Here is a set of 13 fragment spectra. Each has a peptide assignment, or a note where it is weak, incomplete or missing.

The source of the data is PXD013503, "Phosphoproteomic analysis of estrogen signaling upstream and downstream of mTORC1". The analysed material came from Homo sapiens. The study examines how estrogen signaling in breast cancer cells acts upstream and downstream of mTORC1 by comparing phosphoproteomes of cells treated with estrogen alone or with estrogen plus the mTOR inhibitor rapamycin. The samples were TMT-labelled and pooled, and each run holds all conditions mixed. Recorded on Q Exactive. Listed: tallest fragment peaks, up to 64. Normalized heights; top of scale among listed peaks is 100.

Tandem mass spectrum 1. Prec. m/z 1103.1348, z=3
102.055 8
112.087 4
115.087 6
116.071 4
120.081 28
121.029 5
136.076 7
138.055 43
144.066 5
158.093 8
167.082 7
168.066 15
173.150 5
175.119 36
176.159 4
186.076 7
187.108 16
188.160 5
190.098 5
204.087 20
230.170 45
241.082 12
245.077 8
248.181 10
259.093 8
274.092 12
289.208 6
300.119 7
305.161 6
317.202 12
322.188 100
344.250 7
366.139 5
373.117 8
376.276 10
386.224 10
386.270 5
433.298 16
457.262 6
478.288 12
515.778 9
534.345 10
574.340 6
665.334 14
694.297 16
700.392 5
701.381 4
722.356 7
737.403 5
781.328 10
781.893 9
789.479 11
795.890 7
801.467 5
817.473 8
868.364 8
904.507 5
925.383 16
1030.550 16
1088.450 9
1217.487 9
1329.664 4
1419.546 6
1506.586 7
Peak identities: 102.055 -> immonium E | 112.087 -> immonium R-NH3 | 120.081 -> immonium F | 136.076 -> immonium Y | 158.093 -> y1-NH3 | 175.119 -> y1 | 187.108 -> internal SV | 230.170 -> tag ion | 245.077 -> internal DE | 300.119 -> internal PSD | 305.161 -> y2-NH3 | 322.188 -> y2 | 373.117 -> internal PC(+57.02)D | 386.270 -> b1 | 515.778 -> b9-H3PO4++ | 665.334 -> b12-H3PO4++ | 694.297 -> y5 | 700.392 -> b5-H2O | 701.381 -> b5-NH3 | 722.356 -> b14-H3PO4++ | 781.328 -> y6 | 789.479 -> a6 | 795.890 -> b15-H3PO4++ | 817.473 -> b6 | 868.364 -> y7 | 904.507 -> b7 | 925.383 -> y8 | 1030.550 -> b9-H3PO4 | 1088.450 -> y9 | 1217.487 -> y10 | 1329.664 -> b12-H3PO4 | 1419.546 -> y12 | 1506.586 -> y13
Possible sequences: {"(+229.16)-RSSASVSGS(+79.97)PSDGGFISSDEYGSSPC(+57.02)DFR": "fairly high, 95%"}
Mods: a TMT 6/10/11-plex tag on the N-terminus, phosphorylation on S9 and carbamidomethylation on C26
Formula: C131[13C]4H205N37[15N]O55PS
Intensity explained: 61%
Protein match: Insulin receptor substrate 1 (IRS1, P35568)
Protein positions: 411-439
Protein's organism: Homo sapiens
Measured neutral mass: 3306.383 Da

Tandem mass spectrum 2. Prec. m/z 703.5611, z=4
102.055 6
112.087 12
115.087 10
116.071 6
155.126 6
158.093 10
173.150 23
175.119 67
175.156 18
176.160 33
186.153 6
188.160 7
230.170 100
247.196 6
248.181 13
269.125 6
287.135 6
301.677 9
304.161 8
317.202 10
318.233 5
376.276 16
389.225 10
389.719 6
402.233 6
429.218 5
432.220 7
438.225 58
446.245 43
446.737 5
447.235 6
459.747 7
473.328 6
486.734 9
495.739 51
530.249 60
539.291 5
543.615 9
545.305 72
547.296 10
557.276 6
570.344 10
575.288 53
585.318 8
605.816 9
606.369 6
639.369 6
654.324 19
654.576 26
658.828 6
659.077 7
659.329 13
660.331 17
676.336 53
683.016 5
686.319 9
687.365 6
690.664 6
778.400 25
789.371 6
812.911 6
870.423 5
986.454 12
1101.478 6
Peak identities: none made
Possible sequences: no confident match
Measured neutral mass: 2810.215 Da

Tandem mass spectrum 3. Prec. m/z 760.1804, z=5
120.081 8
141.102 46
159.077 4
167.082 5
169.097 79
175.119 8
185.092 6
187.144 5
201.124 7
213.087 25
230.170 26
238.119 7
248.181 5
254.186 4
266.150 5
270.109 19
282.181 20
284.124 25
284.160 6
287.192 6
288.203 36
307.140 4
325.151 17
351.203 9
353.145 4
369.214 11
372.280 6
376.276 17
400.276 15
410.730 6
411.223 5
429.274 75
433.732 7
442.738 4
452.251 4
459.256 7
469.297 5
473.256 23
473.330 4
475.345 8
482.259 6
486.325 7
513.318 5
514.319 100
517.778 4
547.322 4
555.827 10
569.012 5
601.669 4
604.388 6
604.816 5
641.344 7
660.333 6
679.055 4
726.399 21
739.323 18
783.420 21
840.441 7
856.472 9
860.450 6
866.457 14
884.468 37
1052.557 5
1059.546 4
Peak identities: none made
Possible sequences: unknown
Measured neutral mass: 3795.866 Da

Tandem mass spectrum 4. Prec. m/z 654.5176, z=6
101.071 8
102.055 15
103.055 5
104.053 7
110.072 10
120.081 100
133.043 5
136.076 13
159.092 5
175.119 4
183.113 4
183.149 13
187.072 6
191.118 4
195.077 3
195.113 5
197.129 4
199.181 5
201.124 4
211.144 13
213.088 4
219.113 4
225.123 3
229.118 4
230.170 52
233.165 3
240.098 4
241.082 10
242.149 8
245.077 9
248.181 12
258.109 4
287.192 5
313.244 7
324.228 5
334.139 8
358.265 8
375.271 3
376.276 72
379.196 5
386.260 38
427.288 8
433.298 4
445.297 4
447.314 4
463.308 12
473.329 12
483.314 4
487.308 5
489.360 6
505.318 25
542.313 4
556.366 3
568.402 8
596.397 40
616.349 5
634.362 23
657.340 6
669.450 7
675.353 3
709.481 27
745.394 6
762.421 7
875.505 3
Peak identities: none made
Possible sequences: none found
Measured neutral mass: 3921.062 Da

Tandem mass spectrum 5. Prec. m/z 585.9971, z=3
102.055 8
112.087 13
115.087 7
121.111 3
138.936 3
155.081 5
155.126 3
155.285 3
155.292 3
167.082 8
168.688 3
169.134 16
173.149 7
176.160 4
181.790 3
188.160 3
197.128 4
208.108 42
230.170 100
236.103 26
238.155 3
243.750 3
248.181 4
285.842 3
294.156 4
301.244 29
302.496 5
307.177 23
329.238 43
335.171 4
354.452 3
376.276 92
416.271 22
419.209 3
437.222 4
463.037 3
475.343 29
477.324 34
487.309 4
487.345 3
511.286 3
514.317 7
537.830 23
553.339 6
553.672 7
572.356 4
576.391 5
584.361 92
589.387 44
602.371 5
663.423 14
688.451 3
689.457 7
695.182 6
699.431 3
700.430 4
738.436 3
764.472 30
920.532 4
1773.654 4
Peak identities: 112.087 -> immonium R-NH3 | 155.081 -> internal PG | 230.170 -> tag ion | 301.244 -> a1 | 329.238 -> b1 | 376.276 -> y1 | 416.271 -> b2 | 477.324 -> y2 | 487.345 -> a3 | 537.830 -> y8++ | 553.339 -> prec-H3PO4+++ | 553.672 -> prec-H3PO4+++ isotope | 576.391 -> y3 | 584.361 -> b4-H3PO4 | 663.423 -> y4 | 738.436 -> b6-H3PO4 | 764.472 -> y5
Possible sequences: {"(+229.16)-VSVS(+79.97)PGRTSVTK(+229.16)": "high, 99%"}
Mods: a TMT 6/10/11-plex tag on the N-terminus, phosphorylation on S4 and a TMT 6/10/11-plex tag on K12
Formula: C67[13C]8H133N18[15N]2O25P
Intensity explained: 61%
Measured neutral mass: 1754.969 Da

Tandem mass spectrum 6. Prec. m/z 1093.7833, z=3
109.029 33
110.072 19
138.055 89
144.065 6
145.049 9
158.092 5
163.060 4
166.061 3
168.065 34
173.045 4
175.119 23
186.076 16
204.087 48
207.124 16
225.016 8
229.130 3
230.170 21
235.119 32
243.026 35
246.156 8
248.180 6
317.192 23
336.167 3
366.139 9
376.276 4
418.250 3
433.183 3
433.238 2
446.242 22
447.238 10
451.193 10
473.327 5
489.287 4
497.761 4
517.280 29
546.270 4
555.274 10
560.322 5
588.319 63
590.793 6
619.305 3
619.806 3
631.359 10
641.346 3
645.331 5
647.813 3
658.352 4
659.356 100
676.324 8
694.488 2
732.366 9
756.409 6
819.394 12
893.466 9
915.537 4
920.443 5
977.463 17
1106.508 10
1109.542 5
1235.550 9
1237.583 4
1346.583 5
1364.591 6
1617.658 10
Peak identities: none made
Possible sequences: no peptide assigned
Measured neutral mass: 3278.328 Da

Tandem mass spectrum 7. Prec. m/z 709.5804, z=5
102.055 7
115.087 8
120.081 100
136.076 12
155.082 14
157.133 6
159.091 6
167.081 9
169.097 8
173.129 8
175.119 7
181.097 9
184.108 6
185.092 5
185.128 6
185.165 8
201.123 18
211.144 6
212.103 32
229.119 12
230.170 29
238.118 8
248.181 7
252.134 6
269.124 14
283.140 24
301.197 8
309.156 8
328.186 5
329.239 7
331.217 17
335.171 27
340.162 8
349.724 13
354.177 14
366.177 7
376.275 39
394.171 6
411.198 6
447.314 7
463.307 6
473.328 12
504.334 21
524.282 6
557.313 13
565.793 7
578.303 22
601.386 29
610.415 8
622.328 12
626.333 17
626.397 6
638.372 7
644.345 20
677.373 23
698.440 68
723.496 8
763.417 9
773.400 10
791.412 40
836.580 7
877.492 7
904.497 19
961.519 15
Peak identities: none made
Possible sequences: none found
Measured neutral mass: 3542.866 Da

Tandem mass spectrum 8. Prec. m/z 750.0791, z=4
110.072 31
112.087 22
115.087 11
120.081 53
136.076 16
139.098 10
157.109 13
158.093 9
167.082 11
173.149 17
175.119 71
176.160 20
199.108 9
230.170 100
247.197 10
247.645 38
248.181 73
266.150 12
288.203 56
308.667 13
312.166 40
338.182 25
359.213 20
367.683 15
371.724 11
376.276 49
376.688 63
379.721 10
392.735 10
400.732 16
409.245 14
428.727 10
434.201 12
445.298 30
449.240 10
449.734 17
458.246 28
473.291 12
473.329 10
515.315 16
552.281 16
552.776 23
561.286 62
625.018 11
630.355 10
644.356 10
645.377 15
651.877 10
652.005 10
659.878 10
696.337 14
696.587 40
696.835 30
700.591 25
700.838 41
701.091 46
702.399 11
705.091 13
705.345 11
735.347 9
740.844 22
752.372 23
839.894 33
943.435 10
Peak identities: none made
Possible sequences: unidentified
Measured neutral mass: 2996.287 Da

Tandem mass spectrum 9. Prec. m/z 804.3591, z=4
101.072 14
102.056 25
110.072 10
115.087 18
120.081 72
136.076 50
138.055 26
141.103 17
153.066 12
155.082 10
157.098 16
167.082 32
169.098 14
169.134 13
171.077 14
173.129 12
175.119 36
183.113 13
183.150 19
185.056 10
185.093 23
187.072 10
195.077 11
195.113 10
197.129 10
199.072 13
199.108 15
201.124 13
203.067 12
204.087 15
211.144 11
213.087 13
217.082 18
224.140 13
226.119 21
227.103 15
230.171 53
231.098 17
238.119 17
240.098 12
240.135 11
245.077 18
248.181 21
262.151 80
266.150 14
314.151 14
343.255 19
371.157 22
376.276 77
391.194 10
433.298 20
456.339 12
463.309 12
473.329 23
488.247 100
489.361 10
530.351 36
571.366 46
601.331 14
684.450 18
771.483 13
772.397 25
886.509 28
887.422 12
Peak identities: none made
Possible sequences: unknown
Measured neutral mass: 3213.407 Da

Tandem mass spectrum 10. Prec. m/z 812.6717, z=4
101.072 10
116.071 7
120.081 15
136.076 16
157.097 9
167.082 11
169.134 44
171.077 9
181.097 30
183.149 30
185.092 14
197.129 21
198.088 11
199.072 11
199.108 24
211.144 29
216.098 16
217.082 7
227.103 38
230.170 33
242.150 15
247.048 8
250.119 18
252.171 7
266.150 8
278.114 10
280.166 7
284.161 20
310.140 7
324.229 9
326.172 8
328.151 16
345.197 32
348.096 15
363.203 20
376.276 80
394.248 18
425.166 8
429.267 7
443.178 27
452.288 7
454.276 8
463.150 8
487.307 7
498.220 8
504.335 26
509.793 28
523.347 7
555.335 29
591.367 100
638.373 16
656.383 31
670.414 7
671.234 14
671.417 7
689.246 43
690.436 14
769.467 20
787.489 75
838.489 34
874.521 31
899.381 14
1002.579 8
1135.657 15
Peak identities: none made
Possible sequences: not identified
Measured neutral mass: 3246.658 Da

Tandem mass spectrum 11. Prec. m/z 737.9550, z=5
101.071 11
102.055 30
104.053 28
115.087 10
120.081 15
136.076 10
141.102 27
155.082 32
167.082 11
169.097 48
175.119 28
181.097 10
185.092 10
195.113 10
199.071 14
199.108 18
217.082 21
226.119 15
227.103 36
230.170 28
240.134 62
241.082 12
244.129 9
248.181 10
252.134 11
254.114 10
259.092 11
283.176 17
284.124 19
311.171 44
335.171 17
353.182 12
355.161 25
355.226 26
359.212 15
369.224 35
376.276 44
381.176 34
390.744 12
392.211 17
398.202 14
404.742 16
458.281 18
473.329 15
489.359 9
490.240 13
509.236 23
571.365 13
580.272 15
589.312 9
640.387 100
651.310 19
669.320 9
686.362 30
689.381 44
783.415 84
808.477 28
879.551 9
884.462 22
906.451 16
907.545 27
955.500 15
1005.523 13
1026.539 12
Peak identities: none made
Possible sequences: unidentified
Measured neutral mass: 3684.739 Da

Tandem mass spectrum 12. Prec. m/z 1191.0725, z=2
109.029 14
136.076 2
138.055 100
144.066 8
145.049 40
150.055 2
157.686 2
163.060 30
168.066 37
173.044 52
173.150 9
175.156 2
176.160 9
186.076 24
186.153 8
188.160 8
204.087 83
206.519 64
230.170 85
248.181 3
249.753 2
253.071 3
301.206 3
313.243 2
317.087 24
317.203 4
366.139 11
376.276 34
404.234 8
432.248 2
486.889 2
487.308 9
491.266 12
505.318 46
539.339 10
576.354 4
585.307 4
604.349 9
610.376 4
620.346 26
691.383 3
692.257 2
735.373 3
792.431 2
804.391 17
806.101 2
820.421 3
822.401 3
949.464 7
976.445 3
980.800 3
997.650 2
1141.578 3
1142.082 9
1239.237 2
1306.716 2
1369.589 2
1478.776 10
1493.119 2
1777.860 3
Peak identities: 230.170 -> tag ion | 317.203 -> b1 | 376.276 -> y1 | 404.234 -> b2 | 487.308 -> y2-H2O | 491.266 -> b3 | 505.318 -> y2 | 576.354 -> a4 | 604.349 -> b4 | 620.346 -> y3 | 691.383 -> b5 | 735.373 -> y4 | 792.431 -> a6 | 804.391 -> y5-H3PO4 | 820.421 -> b6 | 949.464 -> b7 | 976.445 -> y7-H3PO4 | 1141.578 -> prec-H3PO4++ | 1142.082 -> prec-H3PO4++ isotope | 1306.716 -> b8 | 1478.776 -> b10 | 1777.860 -> b13-H3PO4
Possible sequences: {"(+229.16)-SSSISEEK(+229.16)GDS(+79.97)DDEK(+229.16) selected as M+1": "high, 99%"}
Mods: a TMT 6/10/11-plex tag on the N-terminus, a TMT 6/10/11-plex tag on K8, phosphorylation on S11 and a TMT 6/10/11-plex tag on K15
Formula: C86[13C]12H162N20[15N]3O42P
Intensity explained: 34%
Protein match: Apoptotic chromatin condensation inducer in the nucleus (ACIN1, Q9UKV3)
Protein positions: 206-220
Protein's organism: Homo sapiens
Measured neutral mass: 2380.130 Da (M+1 peak)

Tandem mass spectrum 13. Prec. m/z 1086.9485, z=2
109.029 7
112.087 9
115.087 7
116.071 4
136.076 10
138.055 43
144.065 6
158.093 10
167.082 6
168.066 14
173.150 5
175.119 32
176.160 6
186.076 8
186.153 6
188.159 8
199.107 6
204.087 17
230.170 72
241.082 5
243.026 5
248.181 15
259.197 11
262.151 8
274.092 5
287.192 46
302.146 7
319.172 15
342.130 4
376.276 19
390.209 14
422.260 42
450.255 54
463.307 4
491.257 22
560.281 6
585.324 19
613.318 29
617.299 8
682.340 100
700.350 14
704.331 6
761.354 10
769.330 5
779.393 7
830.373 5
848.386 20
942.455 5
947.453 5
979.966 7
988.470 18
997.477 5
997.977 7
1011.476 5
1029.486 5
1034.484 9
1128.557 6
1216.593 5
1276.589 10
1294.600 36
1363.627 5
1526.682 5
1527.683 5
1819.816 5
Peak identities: none made
Possible sequences: not identified
Measured neutral mass: 2171.882 Da